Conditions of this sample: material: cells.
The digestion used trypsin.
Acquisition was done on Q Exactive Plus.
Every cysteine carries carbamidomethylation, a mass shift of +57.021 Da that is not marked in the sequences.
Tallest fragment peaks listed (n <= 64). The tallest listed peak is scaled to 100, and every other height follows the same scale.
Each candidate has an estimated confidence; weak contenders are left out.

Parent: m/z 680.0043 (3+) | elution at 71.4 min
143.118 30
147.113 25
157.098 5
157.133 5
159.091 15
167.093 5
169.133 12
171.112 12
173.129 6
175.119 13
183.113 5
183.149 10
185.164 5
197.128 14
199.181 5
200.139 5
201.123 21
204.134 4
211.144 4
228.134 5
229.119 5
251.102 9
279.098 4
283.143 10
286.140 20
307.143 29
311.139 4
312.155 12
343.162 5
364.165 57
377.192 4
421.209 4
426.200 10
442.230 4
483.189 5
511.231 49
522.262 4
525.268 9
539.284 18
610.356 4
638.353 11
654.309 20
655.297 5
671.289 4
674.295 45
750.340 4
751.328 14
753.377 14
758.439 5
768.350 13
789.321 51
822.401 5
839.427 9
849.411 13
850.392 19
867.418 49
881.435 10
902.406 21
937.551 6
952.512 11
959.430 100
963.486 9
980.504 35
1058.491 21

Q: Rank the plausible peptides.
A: VPVDNLDGGIVGLDYFGCK
Estimated confidence: firm

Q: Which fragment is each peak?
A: 147.11 = y1 | 307.14 = y2 | 364.17 = y3 | 511.23 = y4 | 674.30 = y5 | 789.32 = y6 | 902.41 = y7 | 959.43 = y8 | 1058.49 = y9 | 197.13 = b2 | 525.27 = b5 | 638.35 = b6 | 753.38 = b7 | 867.42 = b9 | 980.50 = b10 | 849.41 = b9-H2O | 850.39 = b9-NH3 | 963.49 = b10-NH3 | 169.13 = a2 | 610.36 = a6 | 839.43 = a9 | 952.51 = a10 | 143.12 = internal GI-CO | 157.10 = internal VG | 171.11 = internal GI | 200.14 = internal NL-CO | 201.12 = internal LD-CO | 228.13 = internal NL | 229.12 = internal LD | 251.10 = internal DY-CO | 279.10 = internal DY | 283.14 = internal YF-CO | 286.14 = internal LDG | 311.14 = internal YF | 312.16 = internal PVD | 343.16 = internal DNL | 426.20 = internal PVDN | 442.23 = internal VDNL | 483.19 = internal DYFG | 539.28 = internal PVDNL | 654.31 = internal PVDNLD